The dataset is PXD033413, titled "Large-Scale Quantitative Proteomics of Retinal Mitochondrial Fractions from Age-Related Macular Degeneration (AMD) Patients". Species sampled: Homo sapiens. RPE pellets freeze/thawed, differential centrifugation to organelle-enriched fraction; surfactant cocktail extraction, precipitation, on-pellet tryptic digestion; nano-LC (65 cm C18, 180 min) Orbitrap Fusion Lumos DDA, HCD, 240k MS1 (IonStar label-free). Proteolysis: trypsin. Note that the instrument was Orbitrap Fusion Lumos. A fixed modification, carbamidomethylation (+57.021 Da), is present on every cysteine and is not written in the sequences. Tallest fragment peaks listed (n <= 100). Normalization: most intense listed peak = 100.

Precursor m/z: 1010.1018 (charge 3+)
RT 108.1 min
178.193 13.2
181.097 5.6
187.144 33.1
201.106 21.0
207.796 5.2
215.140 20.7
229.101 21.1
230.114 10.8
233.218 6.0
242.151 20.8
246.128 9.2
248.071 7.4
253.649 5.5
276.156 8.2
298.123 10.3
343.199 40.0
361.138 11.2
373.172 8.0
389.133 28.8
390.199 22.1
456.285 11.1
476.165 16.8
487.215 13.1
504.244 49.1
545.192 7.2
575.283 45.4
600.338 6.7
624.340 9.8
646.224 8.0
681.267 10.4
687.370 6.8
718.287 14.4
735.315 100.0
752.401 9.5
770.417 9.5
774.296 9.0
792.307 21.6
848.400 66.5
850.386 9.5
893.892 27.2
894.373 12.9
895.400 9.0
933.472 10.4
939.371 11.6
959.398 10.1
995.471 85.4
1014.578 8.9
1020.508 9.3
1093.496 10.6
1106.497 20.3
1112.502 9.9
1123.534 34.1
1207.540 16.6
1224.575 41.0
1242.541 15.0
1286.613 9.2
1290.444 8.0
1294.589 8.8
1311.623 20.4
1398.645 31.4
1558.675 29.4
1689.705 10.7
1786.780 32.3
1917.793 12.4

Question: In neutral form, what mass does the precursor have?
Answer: 3027.284 Da. Working: subtract the proton mass 1.00728 from the m/z, then multiply by 3.

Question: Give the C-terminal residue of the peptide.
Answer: Lysine, K.

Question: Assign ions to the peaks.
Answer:
276.156	y2 +EK
390.199	y3 +N
504.244	y4 +N
575.283	y5 +A
735.315	y6 +C
848.400	y7 +L
995.471	y8 +F
1123.534	y9 +Q
1224.575	y10 +T
1311.623	y11 +S
1398.645	y12 +S
1558.675	y13 +C
1689.705	y14 +M
1786.780	y15 +P
893.892	y15++
1917.793	y16 +M
959.398	y16++
215.140	b2 +TL
343.199	b3 +Q
456.285	b4 +L
600.338	b6 +SG
687.370	b7 +S
1242.541	b11
373.172	y3-NH3
487.215	y4-NH3
718.287	y6-NH3
1106.497	y9-NH3
1207.540	y10-NH3
1294.589	y11-NH3
770.417	b8-H2O
933.472	b9-H2O
1093.496	b10-H2O
187.144	a2
201.106	MP-CO internal
229.101	MP internal
230.114	TQ internal
242.151	LQ internal
248.071	CS internal
389.133	CMP internal
476.165	PMCS internal

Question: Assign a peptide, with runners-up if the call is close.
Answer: TLQLSGSTYCMPMCSSTQFLCANNEK 99%

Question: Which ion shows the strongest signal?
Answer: What appears at m/z 735.315 is y6, namely the last 6 residues (CANNEK), charge 1+.